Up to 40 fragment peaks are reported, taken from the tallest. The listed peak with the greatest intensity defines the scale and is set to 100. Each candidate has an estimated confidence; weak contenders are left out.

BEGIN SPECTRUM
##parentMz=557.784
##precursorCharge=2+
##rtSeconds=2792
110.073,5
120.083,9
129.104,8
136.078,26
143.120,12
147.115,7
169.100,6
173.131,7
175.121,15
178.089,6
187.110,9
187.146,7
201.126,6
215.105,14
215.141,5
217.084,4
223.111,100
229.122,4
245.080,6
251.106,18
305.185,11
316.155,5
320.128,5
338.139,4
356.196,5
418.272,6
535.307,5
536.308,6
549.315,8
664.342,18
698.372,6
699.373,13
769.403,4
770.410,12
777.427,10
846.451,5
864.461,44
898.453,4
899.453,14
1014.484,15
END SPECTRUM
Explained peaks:
147.115: y1+ +K
305.185: y3+ +GT
418.272: y4+ +L
549.315: y5+ +M
664.342: y6+ +D
777.427: y7+ +I
864.461: y8+ +S
251.106: b2+ +SY
338.139: b3+ +S
129.104: y1-H2O+
846.451: y8-H2O+
320.128: b3-H2O+
223.111: a2+
173.131: internal SI-CO
201.126: internal SI
229.122: internal ID
316.155: internal SID
136.078: Imm-Y
Best candidate: SYSIDMLGTK
How sure: secure, 99%
Modified residues: none; Formula: C48H79N11O17S; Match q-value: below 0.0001; Precursor neutral mass: 1113.553 Da

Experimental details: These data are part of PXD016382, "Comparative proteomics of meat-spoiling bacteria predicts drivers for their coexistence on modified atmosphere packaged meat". Recorded for this sample: material: bacterial cells; medium: meat simulation medium; time: exponential growth phase. Proteins were digested with trypsin. Fragmentation by HCD; spectra measured on Q Exactive HF-X.